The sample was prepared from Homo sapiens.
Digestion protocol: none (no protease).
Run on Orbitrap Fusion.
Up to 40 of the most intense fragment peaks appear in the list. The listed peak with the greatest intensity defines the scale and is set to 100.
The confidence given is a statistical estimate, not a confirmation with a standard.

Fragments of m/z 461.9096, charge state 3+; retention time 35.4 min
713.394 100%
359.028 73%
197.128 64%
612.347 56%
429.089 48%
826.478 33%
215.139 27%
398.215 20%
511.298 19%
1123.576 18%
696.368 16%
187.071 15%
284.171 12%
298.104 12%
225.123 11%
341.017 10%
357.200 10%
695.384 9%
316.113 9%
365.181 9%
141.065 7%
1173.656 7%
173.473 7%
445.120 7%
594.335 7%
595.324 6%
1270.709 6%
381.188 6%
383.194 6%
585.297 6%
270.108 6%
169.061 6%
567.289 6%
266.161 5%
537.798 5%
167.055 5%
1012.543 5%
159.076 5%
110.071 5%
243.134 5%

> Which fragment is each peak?
284.171 = y2+; 398.215 = y3+; 511.298 = y4+; 612.347 = y5+; 713.394 = y6+; 357.200 = y6++; 826.478 = y7+; 1012.543 = y9+; 243.134 = b2+; 266.161 = y2-H2O+; 381.188 = y3-NH3+; 594.335 = y5-H2O+; 595.324 = y5-NH3+; 695.384 = y6-H2O+; 696.368 = y6-NH3+; 1123.576 = y10-H2O+; 225.123 = b2-H2O+; 215.139 = a2+; 159.076 = internal EG-CO; 169.061 = internal EG-H2O; 187.071 = internal EG; 298.104 = internal EGE-H2O; 316.113 = internal EGE; 110.071 = H immonium

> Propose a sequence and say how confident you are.
ELEGEITTLNHK (very strong, 99%)